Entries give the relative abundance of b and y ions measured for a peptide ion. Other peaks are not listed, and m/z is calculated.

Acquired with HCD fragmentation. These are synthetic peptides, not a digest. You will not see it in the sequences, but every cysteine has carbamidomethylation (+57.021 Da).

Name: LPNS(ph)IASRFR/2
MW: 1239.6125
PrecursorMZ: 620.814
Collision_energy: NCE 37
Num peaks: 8
175.119 100 y(1)+
211.144 39 b(2)+
322.187 28 y(2)+
325.187 9 b(3)+
375.224 33 y(6)++
565.320 19 y(4)+
636.358 43 y(5)+
749.442 16 y(6)+

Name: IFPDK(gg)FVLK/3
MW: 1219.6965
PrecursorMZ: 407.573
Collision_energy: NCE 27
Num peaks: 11
147.113 22 y(1)+
260.197 15 y(2)+
261.160 17 b(2)+
359.265 5 y(3)+
480.779 100 y(7)++
506.334 7 y(4)+
554.313 10 y(8)++
748.472 6 y(5)+
863.499 14 y(6)+
960.551 2 y(7)+
961.514 3 b(7)+

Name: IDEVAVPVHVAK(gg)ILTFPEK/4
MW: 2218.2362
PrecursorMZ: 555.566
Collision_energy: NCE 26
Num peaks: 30
147.113 2 y(1)+
229.118 43 b(2)+
358.161 19 b(3)+
367.708 1 y(6)++
373.208 16 y(3)+
457.229 6 b(4)+
520.277 9 y(4)+
528.266 6 b(5)+
531.643 21 y(13)+++
533.647 2 b(14)+++
545.319 2 y(8)++
564.666 5 y(14)+++
580.837 1 y(9)++
588.345 2 y(15)+++
621.324 23 y(5)+
627.335 2 b(6)+
630.372 2 y(10)++
664.382 3 y(17)+++
686.883 2 b(12)++
698.901 8 y(11)++
702.725 3 y(18)+++
734.408 16 y(6)+
748.435 2 y(12)++
796.962 100 y(13)++
846.496 14 y(14)++
847.492 11 y(7)+
882.014 29 y(15)++
931.549 8 y(16)++
1089.630 1 y(8)+
1160.667 2 y(9)+

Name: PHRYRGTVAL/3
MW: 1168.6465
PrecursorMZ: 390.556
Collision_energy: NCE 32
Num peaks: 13
132.102 78 y(1)+
203.139 15 y(2)+
235.119 11 b(2)+
355.696 9 b(5)++
384.207 6 b(6)++
391.220 5 b(3)+
434.730 69 b(7)++
468.275 2 y(8)++
484.265 100 b(8)++
519.783 38 b(9)++
536.804 10 y(9)++
868.454 5 b(7)+
967.522 4 b(8)+

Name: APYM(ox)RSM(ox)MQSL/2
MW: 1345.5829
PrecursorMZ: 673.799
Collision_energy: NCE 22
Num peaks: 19
132.102 3 y(1)+
169.097 12 b(2)+
219.134 15 y(2)+
332.160 5 b(3)+
347.193 12 y(3)+
479.196 7 b(4)+
500.706 5 b(8)++
564.735 80 b(9)++
589.754 16 y(9)++
608.251 100 b(10)++
635.297 7 b(5)+
638.280 72 y(10)++
722.329 9 b(6)+
868.402 7 y(7)+
869.364 8 b(7)+
1000.405 28 b(8)+
1015.437 7 y(8)+
1128.464 11 b(9)+
1178.500 19 y(9)+

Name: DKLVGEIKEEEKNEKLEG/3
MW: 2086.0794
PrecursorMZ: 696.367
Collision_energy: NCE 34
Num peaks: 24
205.082 10 y(2)+
244.129 100 b(2)+
318.166 10 y(3)+
357.213 90 b(3)+
409.224 4 y(7)++
446.261 21 y(4)+
456.282 25 b(4)+
538.267 2 y(9)++
575.304 11 y(5)+
602.788 4 y(10)++
642.346 9 b(6)+
666.836 14 y(11)++
689.346 14 y(6)+
723.378 11 y(12)++
816.410 38 y(14)++
817.441 20 y(7)+
821.420 9 b(14)++
865.944 36 y(15)++
885.468 11 b(15)++
922.486 26 y(16)++
946.484 9 y(8)+
1075.527 7 y(9)+
1204.569 15 y(10)+
1332.664 10 y(11)+

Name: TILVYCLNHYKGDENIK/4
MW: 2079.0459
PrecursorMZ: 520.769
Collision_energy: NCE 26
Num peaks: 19
147.113 2 y(1)+
215.139 28 b(2)+
328.223 5 b(3)+
374.240 1 y(3)+
483.748 2 y(8)++
497.573 2 y(12)+++
503.282 3 y(4)+
551.928 30 y(13)+++
584.951 16 y(14)+++
609.299 5 y(10)++
622.645 47 y(15)+++
660.340 1 y(16)+++
665.841 12 y(11)++
675.331 4 y(6)+
745.856 29 y(12)++
803.426 2 y(7)+
827.388 100 y(13)++
876.922 14 y(14)++
966.489 2 y(8)+

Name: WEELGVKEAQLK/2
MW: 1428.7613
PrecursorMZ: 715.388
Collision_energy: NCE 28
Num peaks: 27
147.113 31 y(1)+
260.197 27 y(2)+
316.129 67 b(2)+
388.255 6 y(3)+
436.764 3 y(8)++
445.172 63 b(3)+
459.293 22 y(4)+
493.306 21 y(9)++
557.827 82 y(10)++
558.256 9 b(4)+
585.793 6 b(10)++
588.335 24 y(5)+
615.277 7 b(5)+
622.348 41 y(11)++
642.335 5 b(11)++
714.346 15 b(6)+
716.430 56 y(6)+
815.499 17 y(7)+
842.441 3 b(7)+
872.520 100 y(8)+
971.483 8 b(8)+
985.604 52 y(9)+
1042.520 6 b(9)+
1114.647 58 y(10)+
1170.579 18 b(10)+
1243.689 11 y(11)+
1283.663 16 b(11)+

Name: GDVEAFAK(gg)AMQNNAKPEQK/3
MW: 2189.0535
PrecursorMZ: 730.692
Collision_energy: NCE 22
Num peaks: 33
147.113 3 y(1)+
173.056 3 b(2)+
272.124 22 b(3)+
275.171 7 y(2)+
401.167 20 b(4)+
407.725 2 y(7)++
464.746 2 y(8)++
472.204 20 b(5)+
501.267 19 y(4)+
528.775 4 y(9)++
594.296 10 y(10)++
619.272 12 b(6)+
629.362 4 y(5)+
629.814 28 y(11)++
690.309 8 b(7)+
700.399 2 y(6)+
750.883 35 y(12)++
781.357 2 b(14)++
786.402 69 y(13)++
814.442 4 y(7)+
859.936 95 y(14)++
895.454 100 y(15)++
928.485 5 y(8)+
932.447 8 b(8)+
958.452 9 b(17)++
959.976 64 y(16)++
1003.484 5 b(9)+
1009.510 9 y(17)++
1022.481 3 b(18)++
1056.543 2 y(9)+
1134.525 2 b(10)+
1187.584 2 y(10)+
1258.621 2 y(11)+

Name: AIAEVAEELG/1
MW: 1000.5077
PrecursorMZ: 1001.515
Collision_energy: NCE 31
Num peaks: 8
185.128 29 b(2)+
189.123 3 y(2)+
256.166 36 b(3)+
385.208 100 b(4)+
484.277 54 b(5)+
555.314 29 b(6)+
684.356 31 b(7)+
813.399 25 b(8)+

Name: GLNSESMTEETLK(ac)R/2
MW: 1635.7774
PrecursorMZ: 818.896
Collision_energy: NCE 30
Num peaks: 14
171.113 12 b(2)+
175.119 16 y(1)+
285.156 13 b(3)+
345.224 13 y(2)+
372.188 4 b(4)+
458.309 5 y(3)+
501.230 3 b(5)+
688.399 23 y(5)+
817.441 35 y(6)+
918.489 53 y(7)+
1049.530 43 y(8)+
1136.562 100 y(9)+
1265.604 17 y(10)+
1352.636 23 y(11)+

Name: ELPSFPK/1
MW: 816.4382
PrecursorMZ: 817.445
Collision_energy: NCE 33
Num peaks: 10
147.113 13 y(1)+
243.134 14 b(2)+
244.166 100 y(2)+
340.187 4 b(3)+
391.234 22 y(3)+
427.219 5 b(4)+
478.266 5 y(4)+
574.287 5 b(5)+
575.319 77 y(5)+
688.403 8 y(6)+

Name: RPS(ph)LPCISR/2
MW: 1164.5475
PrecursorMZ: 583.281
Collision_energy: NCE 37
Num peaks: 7
175.119 50 y(1)+
254.161 100 b(2)+
262.151 8 y(2)+
316.663 8 y(5)++
375.235 6 y(3)+
632.318 52 y(5)+
745.403 43 y(6)+

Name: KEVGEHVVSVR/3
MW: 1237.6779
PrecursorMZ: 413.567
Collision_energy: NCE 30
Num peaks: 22
175.119 15 y(1)+
258.145 2 b(2)+
274.187 3 y(2)+
280.182 2 y(5)++
340.672 38 b(6)++
348.711 23 y(6)++
357.213 1 b(3)+
361.219 36 y(3)+
390.206 9 b(7)++
413.233 7 y(7)++
414.235 13 b(4)+
439.740 1 b(8)++
441.743 23 y(8)++
460.288 100 y(4)+
491.277 42 y(9)++
543.277 13 b(5)+
555.799 35 y(10)++
559.356 39 y(5)+
680.336 18 b(6)+
696.415 6 y(6)+
779.405 1 b(7)+
882.479 5 y(8)+